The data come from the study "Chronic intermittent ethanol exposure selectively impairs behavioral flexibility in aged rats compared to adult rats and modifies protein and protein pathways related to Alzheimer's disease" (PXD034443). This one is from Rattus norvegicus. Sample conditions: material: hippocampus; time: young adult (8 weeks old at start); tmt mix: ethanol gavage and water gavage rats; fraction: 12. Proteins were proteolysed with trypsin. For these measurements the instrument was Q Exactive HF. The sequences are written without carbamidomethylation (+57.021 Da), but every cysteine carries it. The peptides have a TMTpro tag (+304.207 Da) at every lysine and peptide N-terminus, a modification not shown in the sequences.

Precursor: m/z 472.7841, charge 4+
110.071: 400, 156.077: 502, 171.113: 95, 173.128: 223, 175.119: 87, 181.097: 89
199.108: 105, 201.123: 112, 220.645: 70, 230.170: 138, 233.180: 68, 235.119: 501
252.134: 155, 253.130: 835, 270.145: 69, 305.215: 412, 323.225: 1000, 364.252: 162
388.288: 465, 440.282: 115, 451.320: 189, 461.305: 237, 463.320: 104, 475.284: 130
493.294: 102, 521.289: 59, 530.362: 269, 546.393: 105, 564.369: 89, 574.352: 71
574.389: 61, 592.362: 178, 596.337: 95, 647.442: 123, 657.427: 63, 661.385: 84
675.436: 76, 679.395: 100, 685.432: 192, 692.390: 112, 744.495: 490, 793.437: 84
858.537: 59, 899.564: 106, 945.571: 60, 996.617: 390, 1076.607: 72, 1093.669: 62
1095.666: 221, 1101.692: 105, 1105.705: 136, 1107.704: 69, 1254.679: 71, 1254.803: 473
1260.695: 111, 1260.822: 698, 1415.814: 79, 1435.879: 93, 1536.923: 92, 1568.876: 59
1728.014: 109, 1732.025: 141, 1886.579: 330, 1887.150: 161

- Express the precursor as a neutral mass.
  The calculation (m/z − 1.00728) × 4 returns 1887.107 Da.

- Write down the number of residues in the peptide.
  Length: 12 residues.

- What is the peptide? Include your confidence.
  VTSVSNPTIKPH (prob. 0.95)

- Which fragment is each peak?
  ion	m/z
y1	156.077
y2	253.130
y3	685.432
y5	899.564
y6	996.617
b3	592.362
y2-H2O	235.119
b3-H2O	574.352
a3	564.369
internal-TIK	647.442
internal-PTIK	744.495
immonium H	110.071
whole tag	305.215

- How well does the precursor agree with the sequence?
  The calculated m/z is 472.7841, so the error is -0.1 ppm.

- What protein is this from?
  Rho guanine nucleotide exchange factor 7 (Arhgef7, O55043), residues 401 to 412.